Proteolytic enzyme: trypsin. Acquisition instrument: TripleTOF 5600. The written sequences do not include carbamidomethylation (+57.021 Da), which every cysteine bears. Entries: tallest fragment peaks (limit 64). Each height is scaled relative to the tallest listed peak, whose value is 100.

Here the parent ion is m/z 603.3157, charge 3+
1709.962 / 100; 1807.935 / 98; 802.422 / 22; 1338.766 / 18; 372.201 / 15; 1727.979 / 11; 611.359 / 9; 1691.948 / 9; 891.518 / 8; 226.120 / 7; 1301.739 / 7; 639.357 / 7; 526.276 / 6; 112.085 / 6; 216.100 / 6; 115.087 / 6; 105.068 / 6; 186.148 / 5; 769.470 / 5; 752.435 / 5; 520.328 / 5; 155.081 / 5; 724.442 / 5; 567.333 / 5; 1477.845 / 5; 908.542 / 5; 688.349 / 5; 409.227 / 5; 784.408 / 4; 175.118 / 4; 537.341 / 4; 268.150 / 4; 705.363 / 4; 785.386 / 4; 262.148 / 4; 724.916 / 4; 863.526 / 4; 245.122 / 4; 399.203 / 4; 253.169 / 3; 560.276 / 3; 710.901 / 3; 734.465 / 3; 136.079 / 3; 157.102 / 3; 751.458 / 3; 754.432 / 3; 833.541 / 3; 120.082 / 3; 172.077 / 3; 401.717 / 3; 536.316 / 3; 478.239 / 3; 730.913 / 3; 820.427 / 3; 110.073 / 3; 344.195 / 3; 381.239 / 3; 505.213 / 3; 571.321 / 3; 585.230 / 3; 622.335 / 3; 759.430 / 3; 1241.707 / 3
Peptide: SQRPGILRPQVS(+79.97)FSR
Probability: 0.99
Formula: C75H127N26O24P
Monoisotopic mass: 1806.9254 Da
Error: -0.1 ppm
Matched intensity: 47%
Bonds covered: 10 of 14
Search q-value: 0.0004
Ions assigned: [(120.082, "Imm-F"), (175.118, "y1"), (216.100, "b2"), (245.122, "y2-NH3"), (262.148, "y2"), (372.201, "b3"), (401.717, "y7-H3PO4++"), (409.227, "y3"), (478.239, "y4-H3PO4"), (526.276, "b5"), (536.316, "y9-H3PO4++"), (567.333, "b10++"), (622.335, "b6-NH3"), (639.357, "b6"), (705.363, "y6-H3PO4"), (724.916, "b13-H3PO4++"), (752.435, "b7"), (802.422, "y7-H3PO4"), (891.518, "b8-NH3"), (908.542, "b8"), (1241.707, "y11-H3PO4"), (1301.739, "b12-H3PO4"), (1338.766, "y12-H3PO4"), (1807.935, "prec")]